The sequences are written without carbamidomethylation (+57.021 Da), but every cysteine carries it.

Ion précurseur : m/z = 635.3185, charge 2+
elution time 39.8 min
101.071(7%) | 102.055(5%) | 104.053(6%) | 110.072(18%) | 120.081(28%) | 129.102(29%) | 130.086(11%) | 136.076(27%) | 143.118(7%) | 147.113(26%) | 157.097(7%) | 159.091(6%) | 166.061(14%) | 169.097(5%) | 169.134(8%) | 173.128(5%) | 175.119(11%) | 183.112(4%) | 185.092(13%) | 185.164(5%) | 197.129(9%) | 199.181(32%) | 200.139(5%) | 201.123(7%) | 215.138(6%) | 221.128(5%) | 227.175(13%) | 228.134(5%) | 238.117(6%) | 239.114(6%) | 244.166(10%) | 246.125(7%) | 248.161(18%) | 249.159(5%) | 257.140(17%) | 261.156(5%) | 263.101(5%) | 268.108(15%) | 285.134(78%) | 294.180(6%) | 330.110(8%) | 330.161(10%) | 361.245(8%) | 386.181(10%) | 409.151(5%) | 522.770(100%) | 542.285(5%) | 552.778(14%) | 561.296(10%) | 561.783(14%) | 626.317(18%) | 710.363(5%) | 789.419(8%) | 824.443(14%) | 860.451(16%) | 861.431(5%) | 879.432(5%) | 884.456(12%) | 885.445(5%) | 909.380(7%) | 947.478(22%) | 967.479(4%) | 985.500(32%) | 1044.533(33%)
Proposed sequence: FHTFNFDITK - near certain, 99%
Calculated mass: 1268.6190 Da | Intensity explained: 39% | Cleavages seen: 6 of 9 | Species: Psylliodes chrysocephalus | Observed mass: 1268.622 Da
Fragment ions: b_2 (285.134), y_8 (985.500), y_1-H2O (129.102), imm. F (120.081), y_1 (147.113), imm. H (110.072), y_2 (248.161), precursor-H2O++ (626.317), a_2 (257.140), y_9++ (561.783), y_9-H2O++ (552.778), y_7 (884.456), y_1-NH3 (130.086), b_3 (386.181), y_3 (361.245), b_7 (909.380), y_8-H2O (967.479)

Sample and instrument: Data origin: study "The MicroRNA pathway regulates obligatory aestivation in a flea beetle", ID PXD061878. Derived from Psylliodes chrysocephalus. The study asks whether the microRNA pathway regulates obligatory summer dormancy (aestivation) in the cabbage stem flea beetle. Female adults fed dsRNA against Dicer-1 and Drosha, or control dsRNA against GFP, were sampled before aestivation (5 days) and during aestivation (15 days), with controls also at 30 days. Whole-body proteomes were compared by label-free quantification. Recorded for this sample: material: whole body, adult females (pool of 4). Cleaved with trypsin. Instrument: Q Exactive (fragmentation by HCD).